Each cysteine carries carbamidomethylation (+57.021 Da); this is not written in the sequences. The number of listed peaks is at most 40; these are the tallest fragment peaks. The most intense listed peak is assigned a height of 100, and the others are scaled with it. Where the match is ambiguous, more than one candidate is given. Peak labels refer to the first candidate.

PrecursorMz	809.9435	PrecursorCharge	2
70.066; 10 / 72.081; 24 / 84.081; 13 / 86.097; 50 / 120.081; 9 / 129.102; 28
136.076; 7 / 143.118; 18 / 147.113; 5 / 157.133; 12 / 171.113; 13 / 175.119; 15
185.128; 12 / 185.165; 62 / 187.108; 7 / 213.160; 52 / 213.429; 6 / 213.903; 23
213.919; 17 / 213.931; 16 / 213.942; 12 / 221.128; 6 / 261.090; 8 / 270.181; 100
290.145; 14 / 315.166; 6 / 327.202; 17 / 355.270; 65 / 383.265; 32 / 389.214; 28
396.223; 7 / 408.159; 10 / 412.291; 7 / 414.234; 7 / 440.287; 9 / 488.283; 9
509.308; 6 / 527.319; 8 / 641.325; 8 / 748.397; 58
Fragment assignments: y1 at 175.119, y2 at 290.145, y3 at 389.214, y4 at 488.283, y6 at 748.397, b2 at 213.160, b3 at 270.181, b4 at 383.265, b5 at 440.287, b6 at 527.319, b6-H2O at 509.308, a2 at 185.165, a4 at 355.270, a5 at 412.291, internal-IG-CO at 143.118, internal-IG at 171.113, internal-GIGS at 315.166, imm P at 70.066, imm V at 72.081, imm L/I at 86.097, imm Y at 136.076
Proposed peptide: VIGIGSGSTVPYVVDR, 0.99
Modifications: none
Theoretical neutral mass: 1617.8726 Da
Explained intensity: 73%
Protein: Ribose-5-phosphate isomerase (CNAG_01395, J9VJV4)
Species: Cryptococcus neoformans
Residues the ladder does not order: V1-I2, G7-V10, P11-Y12

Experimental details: The material is from Cryptococcus neoformans VNI. Sample details: strain: clinical isolate 2807 (VNI); material: cytoplasmic protein extract of yeast cells; medium: minimal medium. Enzyme used for proteolysis: trypsin. The instrument in this experiment was Q Exactive HF.